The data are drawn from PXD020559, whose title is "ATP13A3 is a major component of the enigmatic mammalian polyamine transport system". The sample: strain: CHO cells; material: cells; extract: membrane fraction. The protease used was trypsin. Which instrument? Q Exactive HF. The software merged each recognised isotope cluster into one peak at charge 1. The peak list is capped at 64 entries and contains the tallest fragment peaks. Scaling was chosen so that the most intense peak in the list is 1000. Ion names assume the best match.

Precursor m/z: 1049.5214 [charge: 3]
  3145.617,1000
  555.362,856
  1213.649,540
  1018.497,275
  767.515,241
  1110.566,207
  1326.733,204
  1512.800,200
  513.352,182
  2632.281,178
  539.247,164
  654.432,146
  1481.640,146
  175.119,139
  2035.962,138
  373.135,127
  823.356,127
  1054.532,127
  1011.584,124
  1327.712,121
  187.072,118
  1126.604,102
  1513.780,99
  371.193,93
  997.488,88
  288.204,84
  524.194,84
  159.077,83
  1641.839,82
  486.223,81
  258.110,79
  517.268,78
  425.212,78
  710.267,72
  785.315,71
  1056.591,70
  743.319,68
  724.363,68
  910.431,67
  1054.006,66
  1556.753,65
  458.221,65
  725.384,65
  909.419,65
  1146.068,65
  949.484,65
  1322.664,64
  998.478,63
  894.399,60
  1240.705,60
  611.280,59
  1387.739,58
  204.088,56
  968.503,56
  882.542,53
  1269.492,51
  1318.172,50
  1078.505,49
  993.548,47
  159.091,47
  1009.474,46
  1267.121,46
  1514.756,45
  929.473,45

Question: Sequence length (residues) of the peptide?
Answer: The peptide is 28 residues long.

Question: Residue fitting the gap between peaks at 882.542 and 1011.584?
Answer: gap=129.042; residue=glutamate (E); residue mass=129.043

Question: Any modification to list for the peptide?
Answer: Yes, it is modified: carbamidomethylation on C13.

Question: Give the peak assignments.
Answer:
175.119 → y1 +R
555.362 → y5
654.432 → y6 +V
767.515 → y7 +L
882.542 → y8 +D
1011.584 → y9 +E
1126.604 → y10 +D
1213.649 → y11 +S
1326.733 → y12 +L
1512.800 → y13 +W
1641.839 → y14 +E
2035.962 → y17 +PC(cam)H
1018.497 → y17++
1054.006 → y18++ +A
1110.566 → y19++ +L
1146.068 → y20++ +A
1267.121 → y22++ +EL
1387.739 → y24++ +LQ
187.072 → b2 +DA
373.135 → b4 +EG
486.223 → b5 +L
743.319 → b7 +QE
1009.474 → y17-H2O++
1322.664 → y23-NH3++
909.419 → b9-H2O
910.431 → b9-NH3
159.077 → a2
258.110 → QE internal
371.193 → LQE internal
524.194 → PC(cam)HE internal
823.356 → PC(cam)HEWL internal
159.091 → imm(W)

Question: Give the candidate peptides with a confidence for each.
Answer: DAEGLQELALAPC(cam)HEWLSDEDLVPVLAR
How sure: near certain
Also possible: none close

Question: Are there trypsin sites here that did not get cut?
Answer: No.

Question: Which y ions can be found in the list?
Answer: y1, y5, y6, y7, y8, y9, y10, y11, y12, y13, y14, y17, y18, y19, y20, y22 and y24.